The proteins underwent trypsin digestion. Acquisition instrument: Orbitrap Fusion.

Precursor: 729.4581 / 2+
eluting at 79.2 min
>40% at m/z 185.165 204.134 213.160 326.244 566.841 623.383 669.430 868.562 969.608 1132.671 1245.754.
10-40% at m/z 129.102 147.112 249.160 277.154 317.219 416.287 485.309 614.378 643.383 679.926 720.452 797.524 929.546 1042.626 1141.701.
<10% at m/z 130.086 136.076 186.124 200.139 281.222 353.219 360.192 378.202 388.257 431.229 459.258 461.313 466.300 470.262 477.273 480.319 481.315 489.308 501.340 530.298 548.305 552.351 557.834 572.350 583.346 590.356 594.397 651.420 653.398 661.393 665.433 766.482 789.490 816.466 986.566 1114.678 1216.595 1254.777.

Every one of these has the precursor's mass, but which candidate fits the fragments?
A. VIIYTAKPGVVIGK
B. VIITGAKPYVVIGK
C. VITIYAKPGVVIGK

Answer: A (VIIYTAKPGVVIGK).

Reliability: 0.99
Fragment assignments:
213.160	b2
669.430	y7
623.383	y12++
1132.671	y11
185.165	a2
969.608	y10
566.841	y11++
204.134	y2
326.244	b3
868.562	y9
1245.754	y12
317.219	y3
797.524	y8
129.102	y1-H2O
1141.701	b11
679.926	y13++
720.452	precursor-H2O++
1042.626	b10
643.383	b6-H2O
614.378	y12-H2O++
416.287	y4
147.112	y1
277.154	IY internal
485.309	y10++
249.160	IY-CO internal
353.219	PGVV internal
1254.777	b12
466.300	PGVVI internal
186.124	y2-H2O
590.356	b5
489.308	b4
572.350	b5-H2O
661.393	b6
136.076	Imm-Y
378.202	IYT internal
360.192	IYT-H2O internal
461.313	a4
200.139	AK internal
557.834	y11-H2O++
130.086	y1-NH3
789.490	b7